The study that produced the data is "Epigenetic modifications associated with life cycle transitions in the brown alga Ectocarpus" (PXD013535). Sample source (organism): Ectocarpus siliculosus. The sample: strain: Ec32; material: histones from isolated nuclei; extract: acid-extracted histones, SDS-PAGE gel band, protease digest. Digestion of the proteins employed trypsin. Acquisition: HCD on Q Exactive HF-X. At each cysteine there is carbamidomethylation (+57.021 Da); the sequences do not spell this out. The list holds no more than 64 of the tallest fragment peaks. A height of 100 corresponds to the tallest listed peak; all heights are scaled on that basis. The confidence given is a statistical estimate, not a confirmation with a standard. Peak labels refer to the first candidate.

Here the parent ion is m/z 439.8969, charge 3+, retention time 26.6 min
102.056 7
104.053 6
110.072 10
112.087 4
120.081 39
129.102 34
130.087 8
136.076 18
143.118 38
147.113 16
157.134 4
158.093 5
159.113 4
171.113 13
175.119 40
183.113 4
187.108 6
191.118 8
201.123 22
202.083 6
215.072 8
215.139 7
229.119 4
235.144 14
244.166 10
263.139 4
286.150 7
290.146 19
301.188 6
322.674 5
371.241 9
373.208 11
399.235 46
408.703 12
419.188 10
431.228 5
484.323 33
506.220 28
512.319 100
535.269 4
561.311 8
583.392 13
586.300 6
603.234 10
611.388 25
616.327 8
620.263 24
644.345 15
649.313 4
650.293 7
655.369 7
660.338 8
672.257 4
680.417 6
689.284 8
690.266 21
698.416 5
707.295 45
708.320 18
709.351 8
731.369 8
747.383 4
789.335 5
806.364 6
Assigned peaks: Imm-E 102.056, Imm-R-NH3 112.087, y1-NH3 158.093, internal VS-CO 159.113, y1 175.119, internal VS 187.108, b3-H2O^2 191.118, internal SN 202.083, b2 286.150, y2 290.146, a3 371.241, b3 399.235, y3 419.188, a4 484.323, y4 506.220, b4 512.319, a5 583.392, y5-NH3 603.234, b5 611.388, y5 620.263, y6-H2O 689.284, y6-NH3 690.266, b6 698.416, y6 707.295, y7-NH3 789.335, y7 806.364
Peptide: RELIVSNSEDR
Posterior probability: 0.99
Formula: C53H92N18O21
Precursor error: +0.3 ppm
Intensity explained: 54%
Bonds covered: 9 of 10
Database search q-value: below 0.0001
Species: Ectocarpus siliculosus
Order taken from the database: R1-E2